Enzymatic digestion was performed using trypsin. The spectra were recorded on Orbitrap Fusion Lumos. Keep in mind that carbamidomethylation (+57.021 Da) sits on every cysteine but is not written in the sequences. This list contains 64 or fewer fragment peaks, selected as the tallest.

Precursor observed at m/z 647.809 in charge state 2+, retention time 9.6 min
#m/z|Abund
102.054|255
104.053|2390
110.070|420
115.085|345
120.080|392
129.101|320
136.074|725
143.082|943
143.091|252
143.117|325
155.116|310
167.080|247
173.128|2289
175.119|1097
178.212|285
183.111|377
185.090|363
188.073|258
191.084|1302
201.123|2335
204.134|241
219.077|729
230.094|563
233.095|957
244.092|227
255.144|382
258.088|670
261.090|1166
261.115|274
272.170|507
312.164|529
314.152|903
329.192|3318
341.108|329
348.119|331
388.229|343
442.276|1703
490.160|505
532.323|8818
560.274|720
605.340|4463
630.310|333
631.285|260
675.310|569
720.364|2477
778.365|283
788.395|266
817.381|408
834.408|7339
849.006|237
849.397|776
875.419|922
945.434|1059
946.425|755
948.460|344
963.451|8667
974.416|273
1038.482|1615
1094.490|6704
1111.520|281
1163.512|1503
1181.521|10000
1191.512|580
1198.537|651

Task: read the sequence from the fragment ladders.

The neutral mass is 1293.603 Da for the 2+ precursor at m/z 647.809.

y series, reading in from the C-terminus, initial value water plus a proton (19.018):
y1 175.119: +156.101 = R
y2 272.170: +97.051 = P
y3 329.192: +57.022 = G
y4 442.276: +113.084 = L/I
y5 605.340: +163.064 = Y
y6 720.364: +115.024 = D
y7 834.408: +114.044 = N
y8 963.451: +129.043 = E
y9 1094.490: +131.039 = M
y10 1181.521: +87.031 = S
Difference between MH+ and the last y ion: 113.09 = L/I

Record: peptide ISMENDYLGPR, matched; mass 1293.602 Da, calculated. The masses do not tell L from I, so that choice is not read from the ladders.

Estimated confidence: 0.99
What each peak is:
immonium E	102.054
immonium M	104.053
immonium Y	136.074
a2	173.128
y1	175.119
b2-H2O	183.111
SM-CO internal	191.084
b2	201.123
SM internal	219.077
ME-CO internal	233.095
EN internal	244.092
y2-NH3	255.144
ME internal	261.090
y2	272.170
y3-NH3	312.164
b3-H2O	314.152
y3	329.192
SME internal	348.119
y4	442.276
MEND internal	490.160
y5	605.340
y6	720.364
y7-NH3	817.381
y7	834.408
y8-H2O	945.434
y8-NH3	946.425
y8	963.451
y9	1094.490
y10-H2O	1163.512
y10	1181.521